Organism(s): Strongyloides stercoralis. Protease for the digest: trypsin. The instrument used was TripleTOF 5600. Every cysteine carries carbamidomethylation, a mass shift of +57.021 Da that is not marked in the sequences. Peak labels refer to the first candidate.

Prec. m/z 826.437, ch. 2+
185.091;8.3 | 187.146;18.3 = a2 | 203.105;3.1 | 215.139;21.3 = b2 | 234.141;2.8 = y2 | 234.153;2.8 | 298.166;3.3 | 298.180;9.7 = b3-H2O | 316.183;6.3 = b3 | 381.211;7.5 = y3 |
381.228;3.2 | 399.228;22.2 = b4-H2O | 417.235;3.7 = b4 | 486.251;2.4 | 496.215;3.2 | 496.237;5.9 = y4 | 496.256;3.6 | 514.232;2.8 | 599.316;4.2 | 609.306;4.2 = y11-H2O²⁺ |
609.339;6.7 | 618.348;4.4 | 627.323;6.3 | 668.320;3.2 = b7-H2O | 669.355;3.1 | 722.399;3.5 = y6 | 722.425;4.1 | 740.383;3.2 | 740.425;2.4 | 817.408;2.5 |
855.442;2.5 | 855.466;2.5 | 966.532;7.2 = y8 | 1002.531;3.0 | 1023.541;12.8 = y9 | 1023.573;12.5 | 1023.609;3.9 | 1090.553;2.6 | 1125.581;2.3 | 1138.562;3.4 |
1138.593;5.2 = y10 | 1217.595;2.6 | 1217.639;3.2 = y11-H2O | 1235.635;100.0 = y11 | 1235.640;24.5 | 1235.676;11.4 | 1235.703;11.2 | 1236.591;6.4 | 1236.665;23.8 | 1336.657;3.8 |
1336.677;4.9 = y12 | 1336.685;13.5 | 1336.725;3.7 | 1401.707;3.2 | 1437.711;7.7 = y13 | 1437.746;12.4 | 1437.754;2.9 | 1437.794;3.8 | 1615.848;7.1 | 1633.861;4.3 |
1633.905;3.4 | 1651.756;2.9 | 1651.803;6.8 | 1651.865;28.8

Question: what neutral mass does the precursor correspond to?
First m/z − 1.00728, then × 2: 1650.859 Da.

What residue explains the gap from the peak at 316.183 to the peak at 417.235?
Observed difference: 101.052. Matching residue: threonine (T). Residue mass: 101.048.

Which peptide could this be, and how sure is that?
TLTTPDGPFLLDFSK
How sure: 0.99

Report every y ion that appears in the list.
y2, y3, y4, y6, y8, y9, y10, y11, y12 and y13.